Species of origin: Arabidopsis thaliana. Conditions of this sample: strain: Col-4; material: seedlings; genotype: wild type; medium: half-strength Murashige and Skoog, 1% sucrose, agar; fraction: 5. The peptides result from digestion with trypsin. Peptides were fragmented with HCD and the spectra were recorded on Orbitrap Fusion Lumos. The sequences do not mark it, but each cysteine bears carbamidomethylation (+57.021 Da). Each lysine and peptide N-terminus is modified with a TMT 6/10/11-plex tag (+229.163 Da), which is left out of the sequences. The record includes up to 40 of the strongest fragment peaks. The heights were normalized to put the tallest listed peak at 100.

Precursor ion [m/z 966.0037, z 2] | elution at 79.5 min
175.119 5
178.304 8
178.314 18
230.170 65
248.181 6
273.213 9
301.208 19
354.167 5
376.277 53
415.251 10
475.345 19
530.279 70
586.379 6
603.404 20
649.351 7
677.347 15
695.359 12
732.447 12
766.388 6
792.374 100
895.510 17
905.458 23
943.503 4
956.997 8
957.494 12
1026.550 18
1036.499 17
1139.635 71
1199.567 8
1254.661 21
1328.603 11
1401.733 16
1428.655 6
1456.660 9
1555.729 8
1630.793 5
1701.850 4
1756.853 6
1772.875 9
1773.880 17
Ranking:
* ANDFDLMYEQVK	confident, 99%
Molecular formula: C81[13C]8H137N17[15N]2O26S; Calculated mass: 1929.9912 Da; Error: +0.9 ppm; Cleavages seen: 11 of 11; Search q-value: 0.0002; Source protein: Phosphoribulokinase, chloroplastic (At1g32060, P25697); Taxon: Arabidopsis thaliana; Order taken from the database: none
Ion assignments:
intact tag 230.17
a1 273.21
b1 301.21
y1 376.28
b2 415.25
y2 475.35
b3 530.28
y3-NH3 586.38
y3 603.40
a4 649.35
b4 677.35
y4 732.45
b5 792.37
y5 895.51
b6 905.46
prec-H2O++ 957.00
prec-NH3++ 957.49
y6 1026.55
b7 1036.50
y7 1139.64
b8 1199.57
y8 1254.66
b9 1328.60
y9 1401.73
b10 1456.66
b11 1555.73
y11 1630.79